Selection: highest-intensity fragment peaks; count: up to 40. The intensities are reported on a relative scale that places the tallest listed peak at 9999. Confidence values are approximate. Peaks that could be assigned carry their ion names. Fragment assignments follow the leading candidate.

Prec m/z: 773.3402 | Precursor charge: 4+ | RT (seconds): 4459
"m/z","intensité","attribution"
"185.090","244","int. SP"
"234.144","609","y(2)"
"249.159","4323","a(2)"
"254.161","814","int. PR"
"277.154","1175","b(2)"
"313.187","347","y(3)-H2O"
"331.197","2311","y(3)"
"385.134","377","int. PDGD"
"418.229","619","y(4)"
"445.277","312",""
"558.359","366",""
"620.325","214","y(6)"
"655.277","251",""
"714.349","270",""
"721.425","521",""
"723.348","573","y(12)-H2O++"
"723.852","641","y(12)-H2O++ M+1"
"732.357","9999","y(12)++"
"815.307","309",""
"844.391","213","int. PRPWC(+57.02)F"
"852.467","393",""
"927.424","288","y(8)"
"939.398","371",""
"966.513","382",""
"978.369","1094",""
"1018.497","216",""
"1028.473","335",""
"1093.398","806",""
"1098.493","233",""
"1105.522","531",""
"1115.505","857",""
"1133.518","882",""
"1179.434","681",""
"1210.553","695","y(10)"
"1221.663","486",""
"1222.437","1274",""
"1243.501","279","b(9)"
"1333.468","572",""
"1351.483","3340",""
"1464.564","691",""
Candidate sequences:
- YLEEDYC(+57.02)RNPDGDPRPWC(+57.02)FTTSPSK (prob. 90%)
Modifications: carbamidomethylation on C7 and carbamidomethylation on C18; Molecular formula: C134H192N36O45S2; Calculated mass: 3089.3284 Da; Error: +1.1 ppm; Share of listed intensity explained: 61%; Precursor neutral mass: 3089.332 Da; Order taken from the database: Y1-L2, E3-N9, P10-D13, P14-R15, P16-W17, C18-F19, S24-K25

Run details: Sampled organism(s): Salmo salar. Experimental condition: material: blood plasma. The proteins were cleaved with trypsin. Acquisition was done on Q Exactive.